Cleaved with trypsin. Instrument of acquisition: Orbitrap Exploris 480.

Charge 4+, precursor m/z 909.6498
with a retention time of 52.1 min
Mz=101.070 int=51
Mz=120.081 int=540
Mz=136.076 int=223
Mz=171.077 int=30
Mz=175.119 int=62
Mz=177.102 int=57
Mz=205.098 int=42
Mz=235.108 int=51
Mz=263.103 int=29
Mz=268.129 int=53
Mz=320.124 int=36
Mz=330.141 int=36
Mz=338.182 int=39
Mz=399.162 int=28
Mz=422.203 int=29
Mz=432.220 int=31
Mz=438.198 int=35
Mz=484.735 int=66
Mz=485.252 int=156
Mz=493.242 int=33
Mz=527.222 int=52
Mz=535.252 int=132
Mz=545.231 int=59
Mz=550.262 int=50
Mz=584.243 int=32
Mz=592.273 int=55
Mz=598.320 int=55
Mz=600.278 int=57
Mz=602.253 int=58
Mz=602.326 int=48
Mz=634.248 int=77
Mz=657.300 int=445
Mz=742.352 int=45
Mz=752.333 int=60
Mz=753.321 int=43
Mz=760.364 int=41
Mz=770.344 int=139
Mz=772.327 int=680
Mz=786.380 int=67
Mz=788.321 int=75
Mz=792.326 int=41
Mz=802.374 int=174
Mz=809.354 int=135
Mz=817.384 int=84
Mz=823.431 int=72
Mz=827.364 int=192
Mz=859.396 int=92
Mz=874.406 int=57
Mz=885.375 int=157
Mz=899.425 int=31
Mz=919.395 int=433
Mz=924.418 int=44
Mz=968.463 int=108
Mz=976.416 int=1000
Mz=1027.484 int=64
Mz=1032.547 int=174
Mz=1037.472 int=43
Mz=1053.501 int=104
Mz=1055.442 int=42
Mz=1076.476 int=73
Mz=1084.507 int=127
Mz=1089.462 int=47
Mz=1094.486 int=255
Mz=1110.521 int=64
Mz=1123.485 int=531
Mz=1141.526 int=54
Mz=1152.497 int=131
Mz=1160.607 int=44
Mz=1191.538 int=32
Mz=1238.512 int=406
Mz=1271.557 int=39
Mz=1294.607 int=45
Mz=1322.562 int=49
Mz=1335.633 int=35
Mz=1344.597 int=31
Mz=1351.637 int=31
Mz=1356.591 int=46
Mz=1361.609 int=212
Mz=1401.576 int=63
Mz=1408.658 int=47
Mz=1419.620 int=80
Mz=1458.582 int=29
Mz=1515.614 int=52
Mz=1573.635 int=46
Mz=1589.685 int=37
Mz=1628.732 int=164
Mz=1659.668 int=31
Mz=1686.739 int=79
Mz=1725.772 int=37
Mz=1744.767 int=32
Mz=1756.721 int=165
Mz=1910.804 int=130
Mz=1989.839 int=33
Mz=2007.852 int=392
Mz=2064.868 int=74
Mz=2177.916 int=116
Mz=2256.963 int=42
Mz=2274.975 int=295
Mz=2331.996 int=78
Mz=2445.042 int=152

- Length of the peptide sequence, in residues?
  The peptide is 38 residues long.

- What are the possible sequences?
  GSQGSQGPAGPP(ox)GPP(ox)GPP(ox)GPPGPSGGGYDFGFDGDFYR (confidence 85%); or other (confidence 15%)

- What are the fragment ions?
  {"101.070": "imm(Q)", "120.081": "imm(F)", "136.076": "imm(Y)", "171.077": "internal-P(ox)G", "175.119": "y1+", "177.102": "internal-FG-CO", "205.098": "internal-FG", "235.108": "internal-DF-CO", "263.103": "internal-DF", "268.129": "internal-GPP(ox)", "320.124": "internal-DFG", "330.141": "b4+", "338.182": "y2+", "399.162": "b5-H2O+", "422.203": "internal-P(ox)GPPG", "438.198": "internal-P(ox)GPP(ox)G", "485.252": "y3+", "493.242": "internal-PAGPP(ox)G", "527.222": "b6-H2O+", "535.252": "internal-PP(ox)GPP(ox)G", "545.231": "b6+", "584.243": "b7-H2O+", "600.278": "y4+", "602.253": "b7+", "657.300": "y5+", "742.352": "a9+", "752.333": "b9-H2O+", "753.321": "b9-NH3+", "770.344": "b9+", "772.327": "y6+", "809.354": "b10-H2O+", "827.364": "b10+", "919.395": "y7+", "924.418": "b11+", "976.416": "y8+", "1037.472": "b12+", "1076.476": "b13-H2O+", "1089.462": "y21++", "1094.486": "b13+", "1123.485": "y9+", "1191.538": "b14+", "1238.512": "y10+", "1271.557": "y25++", "1356.591": "y27++", "1361.609": "b16+", "1401.576": "y11+", "1515.614": "y13+", "1628.732": "b19+", "1659.668": "y15+", "1725.772": "b20+", "1756.721": "y16+", "1910.804": "y18+", "1989.839": "y19-H2O+", "2007.852": "y19+", "2064.868": "y20+", "2177.916": "y21+", "2256.963": "y22-H2O+", "2274.975": "y22+", "2331.996": "y23+", "2445.042": "y24+"}

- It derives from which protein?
  Collagen type I alpha 2 chain (COL1A2, A0A8C6E6G6, Moschus moschiferus), residues 1079 to 1116.